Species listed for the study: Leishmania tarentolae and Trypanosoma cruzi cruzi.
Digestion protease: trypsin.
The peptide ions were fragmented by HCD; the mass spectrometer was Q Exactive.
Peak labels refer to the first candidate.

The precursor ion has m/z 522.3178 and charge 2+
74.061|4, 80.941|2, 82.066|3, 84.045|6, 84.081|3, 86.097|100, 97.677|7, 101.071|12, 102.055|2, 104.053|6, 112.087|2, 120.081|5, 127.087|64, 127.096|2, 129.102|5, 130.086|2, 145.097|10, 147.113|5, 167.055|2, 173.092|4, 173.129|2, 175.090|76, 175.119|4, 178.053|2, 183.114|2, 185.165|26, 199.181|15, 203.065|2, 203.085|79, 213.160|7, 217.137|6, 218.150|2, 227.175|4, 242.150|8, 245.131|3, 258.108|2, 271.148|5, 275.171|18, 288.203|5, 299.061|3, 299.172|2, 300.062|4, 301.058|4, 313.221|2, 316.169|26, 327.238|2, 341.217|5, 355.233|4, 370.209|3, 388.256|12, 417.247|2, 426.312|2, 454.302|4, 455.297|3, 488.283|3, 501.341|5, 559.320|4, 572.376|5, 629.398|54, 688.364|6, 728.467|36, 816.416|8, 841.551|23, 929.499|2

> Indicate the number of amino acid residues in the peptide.
11 amino acid residues.

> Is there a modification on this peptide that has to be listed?
No modifications to list.

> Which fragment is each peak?
y1 +K	147.113
y2 +A	218.150
y3 +G	275.171
y4 +L	388.256
y5 +L	501.341
y6 +A	572.376
y7 +G	629.398
y8 +V	728.467
y9 +L	841.551
b2 +AM	203.085
b3 +L	316.169
y1-H2O	129.102
y1-NH3	130.086
a2	175.090
internal LV-CO	185.165
internal LL-CO	199.181
internal LV	213.160
internal ML-CO	217.137
internal LL	227.175
internal GAL	242.150
internal ML	245.131
internal LVGA	341.217
internal GALL	355.233
imm. K-NH3	84.081
imm. L/I	86.097
imm. M	104.053

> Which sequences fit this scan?
AMLVGALLGAK (confidence 0.99)